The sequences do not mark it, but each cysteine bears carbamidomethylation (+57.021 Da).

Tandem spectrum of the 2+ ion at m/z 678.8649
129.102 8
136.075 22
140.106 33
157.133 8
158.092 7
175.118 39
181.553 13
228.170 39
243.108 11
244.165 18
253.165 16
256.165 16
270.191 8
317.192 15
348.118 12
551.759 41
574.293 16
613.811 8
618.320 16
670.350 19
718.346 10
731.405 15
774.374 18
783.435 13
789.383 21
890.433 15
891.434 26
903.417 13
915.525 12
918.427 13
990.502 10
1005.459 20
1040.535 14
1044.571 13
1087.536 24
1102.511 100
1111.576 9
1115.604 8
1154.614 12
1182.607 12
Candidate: LRK[Propionyl]EAEQEAAR [good]
Mods: propionylation on K3; Chemical formula: C56H97N19O20; Monoisotopic mass: 1355.7157 Da; Precursor mass error: -0.4 ppm; Cleavages seen: 7 of 10; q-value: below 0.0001; Protein match: Plectin (PLEC, Q15149); Residues: 2275-2285; Neutral mass: 1355.715 Da; Order not shown by the fragments: L1-R2, A5-E6, Q7-E8
Ions assigned: y1 (175.118), y9 (1087.536), prec-NH3 2+ (670.350), y7 (774.374), y5 (574.293), b2-NH3 (253.165), y3 (317.192), b8 (1040.535), y8 (903.417), b6 (783.435), b10 (1182.607), a10 (1154.614), b9 (1111.576), b2 (270.191), y10-NH3 2+ (613.811), y1-NH3 (158.092)

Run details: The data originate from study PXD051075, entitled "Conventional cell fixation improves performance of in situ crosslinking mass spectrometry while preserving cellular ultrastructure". Organisms in this study: Escherichia coli and Homo sapiens. Conditions of this sample: strain: A549; material: cells; treatment: 4% formaldehyde fixation; dose: 1 mM labeling reagent; time: 30 min labeling; medium: Ham's F-12K with 10% FBS. The enzyme used for digestion was trypsin. The instrument was Orbitrap Eclipse, and the fragmentation method was HCD.